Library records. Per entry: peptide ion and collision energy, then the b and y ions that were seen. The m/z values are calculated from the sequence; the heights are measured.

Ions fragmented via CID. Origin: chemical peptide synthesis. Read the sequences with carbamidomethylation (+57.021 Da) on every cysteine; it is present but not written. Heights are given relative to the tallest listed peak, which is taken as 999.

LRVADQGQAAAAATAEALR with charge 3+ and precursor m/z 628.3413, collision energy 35
* 576.810 999 <b12++>
* 612.328 996 <b13++>
* 541.291 810 <b11++>
* 662.852 704 <b14++>
* 798.410 624 <b17++>
* 660.367 610 <y6>
* 559.320 564 <y5>
* 505.773 513 <b10++>
* 488.283 506 <y4>
* 731.405 477 <y7>
* 698.371 410 <b15++>
* 762.892 390 <b16++>
* 802.442 346 <y8>
* 470.254 247 <b9++>
* 873.479 192 <y9>
* 288.203 152 <y2>
* 359.240 123 <y3>
* 555.325 93 <b5>
* 868.464 71 <b8>
* 944.516 67 <y10>
* 939.501 66 <b9>
* 434.735 63 <b8++>
* 1010.538 43 <b10>
* 1081.575 41 <b11>
* 600.820 33 <y13++>
* 683.383 29 <b6>
* 807.416 29 <y17++>
* 664.849 23 <y14++>
* 1152.612 22 <b12>
* 437.243 22 <y9++>
* 508.280 21 <y11++>
* 1015.553 21 <y11>
* 270.192 19 <b2>
* 401.725 17 <y8++>
* 472.762 15 <y10++>
* 440.298 14 <b4>
* 740.405 13 <b7>
* 370.706 11 <b7++>
* 885.466 9 <y18++>
* 722.363 8 <y15++>
* 366.206 7 <y7++>
* 572.309 6 <y12++>
* 369.261 6 <b3>
* 330.687 6 <y6++>
* 757.882 4 <y16++>
* 280.164 3 <y5++>
* 342.195 3 <b6++>
* 1223.649 2 <b13>
* 175.119 1 <y1>
* 1143.612 1 <y12>
* 1395.734 1 <b15>
* 180.124 1 <y3++>

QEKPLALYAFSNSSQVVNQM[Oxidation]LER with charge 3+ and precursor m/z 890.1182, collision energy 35
* 806.383 999 <y6>
* 905.451 717 <y7>
* 931.986 359 <b17++>
* 1004.519 343 <y8>
* 1247.618 314 <b22++>
* 989.007 276 <b18++>
* 1248.662 271 <b11>
* 832.918 265 <b15++>
* 692.340 262 <y5>
* 863.415 248 <y15++>
* 1183.096 233 <b21++>
* 564.281 226 <y4>
* 1219.610 161 <y10>
* 1132.578 145 <y9>
* 1126.554 134 <b20++>
* 725.372 114 <b13++>
* 827.896 111 <y14++>
* 417.246 111 <y3>
* 1053.037 95 <b19++>
* 780.461 85 <b7>
* 1306.642 81 <y11>
* 1161.630 74 <b10>
* 943.525 71 <b8>
* 1014.562 70 <b9>
* 754.362 59 <y13++>
* 304.162 53 <y2>
* 768.888 53 <b14++>
* 1142.076 51 <y20++>
* 944.947 50 <y16++>
* 1507.717 44 <y13>
* 566.793 44 <y9++>
* 610.309 44 <y10++>
* 667.377 40 <b6>
* 507.785 39 <b9++>
* 882.452 38 <b16++>
* 653.825 38 <y11++>
* 581.319 35 <b10++>
* 1420.685 31 <y12>
* 624.835 26 <b11++>
* 681.856 25 <b12++>
* 1536.769 24 <b14>
* 710.846 23 <y12++>
* 1270.644 23 <y22++>
* 1362.705 23 <b12>
* 596.340 23 <b5>
* 1001.489 20 <y17++>
* 1206.123 17 <y21++>
* 1449.737 17 <b13>
* 483.256 13 <b4>
* 386.203 12 <b3>
* 502.763 12 <y8++>
* 453.229 12 <y7++>
* 1654.785 10 <y14>
* 472.266 10 <b8++>
* 403.695 8 <y6++>
* 1093.549 8 <y19++>
* 1664.828 8 <b15>
* 258.108 6 <b2>
* 1862.965 3 <b17>
* 1725.823 1 <y15>
* 1977.008 1 <b18>

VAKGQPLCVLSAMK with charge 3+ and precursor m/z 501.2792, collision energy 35
* 808.406 999 <y7>
* 347.716 681 <b7++>
* 648.375 418 <y6>
* 427.731 317 <b8++>
* 549.307 284 <y5>
* 484.288 272 <b5>
* 404.706 250 <y7++>
* 477.266 242 <b9++>
* 666.362 215 <y12++>
* 436.222 198 <y4>
* 509.775 165 <y9++>
* 291.174 164 <b6++>
* 694.425 129 <b7>
* 678.362 126 <b13++>
* 701.881 125 <y13++>
* 533.807 111 <b10++>
* 349.190 57 <y3>
* 581.341 52 <b6>
* 854.455 49 <b8>
* 612.842 47 <b12++>
* 299.208 33 <b3>
* 577.324 31 <b11++>
* 278.153 31 <y2>
* 275.157 28 <y5++>
* 356.229 27 <b4>
* 602.315 22 <y11++>
* 573.804 18 <y10++>
* 171.113 17 <b2>
* 953.524 15 <b9>
* 175.099 13 <y3++>
* 461.248 13 <y8++>
* 921.490 9 <y8>
* 147.113 9 <y1>
* 1018.542 3 <y9>
* 1153.640 1 <b11>
* 1066.608 1 <b10>

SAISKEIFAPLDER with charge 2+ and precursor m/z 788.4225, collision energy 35
* 847.431 999 <y7>
* 1089.557 865 <y9>
* 629.325 762 <y5>
* 700.362 664 <y6>
* 960.515 598 <y8>
* 947.520 505 <b9>
* 729.414 381 <b7>
* 1272.683 369 <b12>
* 304.162 363 <y2>
* 876.483 345 <b8>
* 616.330 264 <b6>
* 652.846 164 <y11++>
* 701.367 160 <b13++>
* 709.388 121 <y12++>
* 609.330 116 <y10++>
* 1217.652 111 <y10>
* 1304.684 103 <y11>
* 359.193 91 <b4>
* 487.287 77 <b5>
* 1401.726 43 <b13>
* 419.188 30 <y3>
* 272.160 27 <b3>
* 1157.656 25 <b11>
* 532.273 24 <y4>
* 1044.572 16 <b10>
* 424.219 11 <y7++>
* 545.282 9 <y9++>
* 579.332 7 <b11++>
* 1417.769 5 <y12>
* 636.845 4 <b12++>
* 474.263 3 <b9++>
* 365.211 2 <b7++>

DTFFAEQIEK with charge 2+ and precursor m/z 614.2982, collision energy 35
* 864.446 999 <y7>
* 717.378 978 <y6>
* 506.261 884 <y8++>
* 646.341 474 <y5>
* 1011.515 363 <y8>
* 582.256 270 <b5>
* 511.219 263 <b4>
* 1081.484 261 <b9>
* 517.298 205 <y4>
* 364.150 199 <b3>
* 952.441 164 <b8>
* 711.298 150 <b6>
* 389.239 119 <y3>
* 276.155 89 <y2>
* 839.357 80 <b7>
* 217.082 78 <b2>
* 556.785 38 <y9++>
* 432.727 20 <y7++>
* 359.193 2 <y6++>
* 1112.562 1 <y9>

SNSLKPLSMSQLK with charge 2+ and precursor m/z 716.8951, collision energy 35
* 903.497 999 <y8>
* 1031.592 153 <y9>
* 616.358 118 <y11++>
* 673.379 93 <y12++>
* 627.346 82 <b6>
* 693.360 78 <y6>
* 414.235 71 <b8++>
* 516.299 70 <y9++>
* 289.114 66 <b3>
* 1286.677 56 <b12>
* 402.198 51 <b4>
* 1173.593 47 <b11>
* 1144.676 43 <y10>
* 740.430 39 <b7>
* 587.300 39 <b11++>
* 806.444 36 <y7>
* 475.287 34 <y4>
* 530.293 32 <b5>
* 606.328 30 <y5>
* 958.503 28 <b9>
* 572.842 16 <y10++>
* 403.726 13 <y7++>
* 260.197 13 <y2>
* 1045.535 13 <b10>
* 452.252 12 <y8++>
* 523.271 11 <b10++>
* 1231.708 11 <y11>
* 827.462 9 <b8>
* 388.255 7 <y3>
* 202.082 5 <b2>
* 314.177 5 <b6++>

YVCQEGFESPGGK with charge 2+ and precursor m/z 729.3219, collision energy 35
* 598.256 999 <y11++>
* 778.373 427 <y8>
* 1195.505 267 <y11>
* 907.416 264 <y9>
* 358.208 261 <y4>
* 445.241 251 <y5>
* 1035.474 175 <y10>
* 680.271 168 <b5>
* 1100.435 164 <b9>
* 574.283 143 <y6>
* 1013.403 133 <b8>
* 423.170 93 <b3>
* 721.352 85 <y7>
* 884.361 62 <b7>
* 647.790 48 <y12++>
* 551.228 42 <b4>
* 263.139 35 <b2>
* 261.156 28 <y3>
* 1197.488 15 <b10>
* 1311.531 14 <b12>
* 1254.510 12 <b11>
* 737.292 10 <b6>
* 1294.573 5 <y12>
* 454.211 5 <y9++>
* 518.241 4 <y10++>
* 361.179 2 <y7++>
* 204.134 1 <y2>

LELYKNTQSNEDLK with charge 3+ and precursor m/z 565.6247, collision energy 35
* 726.870 999 <y12++>
* 670.328 184 <y11++>
* 243.134 131 <b2>
* 718.339 121 <b12++>
* 791.391 103 <y13++>
* 705.341 70 <y6>
* 260.197 49 <y2>
* 618.309 32 <y5>
* 495.766 29 <b8++>
* 356.218 25 <b3>
* 539.282 21 <b9++>
* 519.281 20 <b4>
* 588.796 13 <y10++>
* 417.204 12 <y7++>
* 504.266 11 <y4>
* 774.881 11 <b13++>
* 761.419 8 <b6>
* 353.174 8 <y6++>
* 833.400 7 <y7>
* 990.525 7 <b8>
* 375.224 6 <y3>
* 524.749 6 <y9++>
* 309.658 5 <y5++>
* 596.304 5 <b10++>
* 381.213 5 <b6++>
* 862.467 4 <b7>
* 1048.491 3 <y9>
* 934.448 3 <y8>
* 324.192 2 <b5++>
* 1176.585 2 <y10>
* 1077.557 2 <b9>
* 188.116 1 <y3++>

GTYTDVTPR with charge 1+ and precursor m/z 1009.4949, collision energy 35
* 472.288 999 <y4>
* 738.330 79 <b7>
* 373.219 77 <y3>
* 637.283 66 <b6>
* 587.315 62 <y5>
* 851.426 51 <y7>
* 688.362 34 <y6>
* 952.473 26 <y8>
* 538.214 23 <b5>
* 423.187 20 <b4>
* 835.383 8 <b8>
* 322.140 5 <b3>

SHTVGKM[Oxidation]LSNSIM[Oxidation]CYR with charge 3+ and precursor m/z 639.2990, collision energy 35
* 846.399 999 <y14++>
* 795.875 609 <y13++>
* 225.098 234 <b2>
* 746.341 214 <y12++>
* 845.364 161 <y6>
* 645.248 159 <y4>
* 758.332 132 <y5>
* 610.331 117 <b6>
* 959.407 110 <y7>
* 498.213 89 <y3>
* 579.782 87 <b11++>
* 536.266 83 <b10++>
* 326.146 70 <b3>
* 580.265 59 <y9++>
* 479.245 54 <b9++>
* 871.389 53 <b15++>
* 1046.439 42 <y8>
* 709.842 42 <b13++>
* 435.729 39 <b8++>
* 717.831 39 <y11++>
* 482.236 37 <b5>
* 757.366 37 <b7>
* 425.214 35 <b4>
* 379.187 35 <b7++>
* 379.670 35 <y5++>
* 480.207 34 <y7++>
* 870.450 33 <b8>
* 789.857 31 <b14++>
* 957.482 28 <b9>
* 423.186 27 <y6++>
* 213.111 26 <b4++>
* 523.723 24 <y8++>
* 1159.523 22 <y9>
* 338.182 22 <y2>
* 1071.525 12 <b10>
* 323.128 11 <y4++>
* 1158.557 7 <b11>
* 1306.559 7 <y10>
* 636.324 2 <b12++>

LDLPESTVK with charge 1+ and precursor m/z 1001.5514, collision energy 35
* 773.440 999 <y7>
* 660.356 393 <y6>
* 855.446 169 <b8>
* 434.261 93 <y4>
* 756.377 76 <b7>
* 888.467 34 <y8>
* 568.298 25 <b5>
* 347.229 19 <y3>
* 563.304 17 <y5>
* 655.330 16 <b6>
* 439.255 6 <b4>
* 342.202 2 <b3>